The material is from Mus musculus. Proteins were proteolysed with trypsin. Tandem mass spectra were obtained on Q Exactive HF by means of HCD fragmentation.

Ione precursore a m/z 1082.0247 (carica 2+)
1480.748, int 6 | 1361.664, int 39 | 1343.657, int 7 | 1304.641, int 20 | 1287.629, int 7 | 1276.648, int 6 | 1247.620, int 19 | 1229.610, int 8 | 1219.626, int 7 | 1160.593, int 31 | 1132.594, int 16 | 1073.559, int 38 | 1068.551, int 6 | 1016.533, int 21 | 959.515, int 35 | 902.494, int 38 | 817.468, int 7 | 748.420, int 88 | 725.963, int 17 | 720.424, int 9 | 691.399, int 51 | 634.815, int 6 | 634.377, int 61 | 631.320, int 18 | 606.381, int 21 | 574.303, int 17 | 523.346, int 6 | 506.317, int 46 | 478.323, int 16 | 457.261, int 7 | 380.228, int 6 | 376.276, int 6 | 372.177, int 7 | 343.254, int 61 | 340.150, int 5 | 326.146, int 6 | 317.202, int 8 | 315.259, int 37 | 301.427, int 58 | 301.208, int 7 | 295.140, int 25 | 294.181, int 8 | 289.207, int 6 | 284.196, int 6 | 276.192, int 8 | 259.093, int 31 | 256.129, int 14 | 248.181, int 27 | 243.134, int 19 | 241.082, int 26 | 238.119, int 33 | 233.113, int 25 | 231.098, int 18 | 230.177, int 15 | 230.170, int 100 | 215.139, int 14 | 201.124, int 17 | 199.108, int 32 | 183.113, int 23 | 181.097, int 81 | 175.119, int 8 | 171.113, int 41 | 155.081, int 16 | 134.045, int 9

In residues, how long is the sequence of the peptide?
Residue count: 21.

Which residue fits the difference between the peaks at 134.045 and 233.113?
Observed difference: 99.068. Matching residue: valine (V). Residue mass: 99.068.

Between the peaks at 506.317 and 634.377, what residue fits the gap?
Gap: 128.060 | Match: glutamine (Q) | Residue mass: 128.059

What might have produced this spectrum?
* [TMT6plex]-LYQGGPGGGGSSGGPTIEEVD | near certain

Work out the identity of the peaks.
y_1+: 134.045
y_2+: 233.113
b_1+: 343.254
b_2+: 506.317
b_3+: 634.377
b_4+: 691.399
b_5+: 748.420
b_7+: 902.494
b_8+: 959.515
b_9+: 1016.533
b_10+: 1073.559
b_11+: 1160.593
b_12+: 1247.620
b_13+: 1304.641
b_14+: 1361.664
b_12-H2O+: 1229.610
b_14-H2O+: 1343.657
a_1+: 315.259
a_2+: 478.323
a_3+: 606.381
a_5+: 720.424
a_11+: 1132.594
a_12+: 1219.626
a_13+: 1276.648
int(GP): 155.081
int(PT-CO): 171.113
int(PT-H2O): 181.097
int(PT): 199.108
int(TI): 215.139
int(EE-CO): 231.098
int(GPT-H2O): 238.119
int(EE-H2O): 241.082
int(IE): 243.134
int(GPT): 256.129
int(EE): 259.093
int(PGGGG): 326.146
int(IEE): 372.177
intact tag: 230.170

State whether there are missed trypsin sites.
Missed cleavages: none.